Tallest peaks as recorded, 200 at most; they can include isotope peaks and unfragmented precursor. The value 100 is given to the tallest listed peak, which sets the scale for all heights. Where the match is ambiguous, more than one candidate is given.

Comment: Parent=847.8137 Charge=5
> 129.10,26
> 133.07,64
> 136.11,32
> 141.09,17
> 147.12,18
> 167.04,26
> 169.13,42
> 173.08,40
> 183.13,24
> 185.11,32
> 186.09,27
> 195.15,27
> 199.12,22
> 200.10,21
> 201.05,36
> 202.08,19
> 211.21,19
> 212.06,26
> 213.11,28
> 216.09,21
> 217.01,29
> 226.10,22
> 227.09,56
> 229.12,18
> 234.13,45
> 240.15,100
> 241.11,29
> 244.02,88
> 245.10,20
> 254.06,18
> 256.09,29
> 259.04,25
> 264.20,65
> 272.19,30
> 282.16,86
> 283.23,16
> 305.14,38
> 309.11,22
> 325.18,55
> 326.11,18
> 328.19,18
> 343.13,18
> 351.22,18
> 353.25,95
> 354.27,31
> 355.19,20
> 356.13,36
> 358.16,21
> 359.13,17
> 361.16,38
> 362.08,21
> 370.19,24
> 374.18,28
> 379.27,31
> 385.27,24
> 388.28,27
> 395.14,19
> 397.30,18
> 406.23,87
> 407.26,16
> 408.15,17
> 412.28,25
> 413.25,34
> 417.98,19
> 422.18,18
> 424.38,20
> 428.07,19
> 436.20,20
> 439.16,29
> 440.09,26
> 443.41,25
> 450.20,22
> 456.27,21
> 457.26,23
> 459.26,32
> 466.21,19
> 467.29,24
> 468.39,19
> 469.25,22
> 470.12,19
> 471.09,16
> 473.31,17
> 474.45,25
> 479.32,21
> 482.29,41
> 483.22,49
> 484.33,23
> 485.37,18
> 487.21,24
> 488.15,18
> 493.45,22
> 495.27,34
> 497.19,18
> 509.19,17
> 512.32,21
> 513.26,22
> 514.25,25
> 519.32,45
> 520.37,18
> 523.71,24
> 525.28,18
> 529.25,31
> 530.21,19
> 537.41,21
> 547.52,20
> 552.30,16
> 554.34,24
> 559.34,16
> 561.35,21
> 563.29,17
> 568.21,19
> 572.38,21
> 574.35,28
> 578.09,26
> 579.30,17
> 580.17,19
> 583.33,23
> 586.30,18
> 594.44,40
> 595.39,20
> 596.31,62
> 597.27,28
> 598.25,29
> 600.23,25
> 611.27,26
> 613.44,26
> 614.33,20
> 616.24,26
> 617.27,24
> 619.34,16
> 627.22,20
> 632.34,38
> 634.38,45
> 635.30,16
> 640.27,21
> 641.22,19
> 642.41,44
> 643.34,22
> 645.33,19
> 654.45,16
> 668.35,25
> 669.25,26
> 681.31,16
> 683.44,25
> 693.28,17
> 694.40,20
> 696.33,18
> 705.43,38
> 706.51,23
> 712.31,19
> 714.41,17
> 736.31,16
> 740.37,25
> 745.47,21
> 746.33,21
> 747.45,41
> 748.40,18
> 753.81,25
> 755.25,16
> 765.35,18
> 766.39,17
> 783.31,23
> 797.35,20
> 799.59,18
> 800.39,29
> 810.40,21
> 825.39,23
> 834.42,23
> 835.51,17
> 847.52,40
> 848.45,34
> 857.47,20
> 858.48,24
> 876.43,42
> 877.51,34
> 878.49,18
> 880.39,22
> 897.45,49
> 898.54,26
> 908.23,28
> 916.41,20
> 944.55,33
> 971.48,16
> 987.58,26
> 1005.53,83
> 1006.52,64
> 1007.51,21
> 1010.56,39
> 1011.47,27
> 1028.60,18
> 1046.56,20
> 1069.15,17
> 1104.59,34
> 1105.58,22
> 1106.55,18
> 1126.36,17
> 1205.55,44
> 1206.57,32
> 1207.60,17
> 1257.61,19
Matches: no peptide assigned
Measured neutral mass: 4234.032 Da

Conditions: The sample was sourced from Mus musculus. Data were collected on Orbitrap Fusion Lumos. Fragment masses are of low resolution, good to about 0.5 m/z.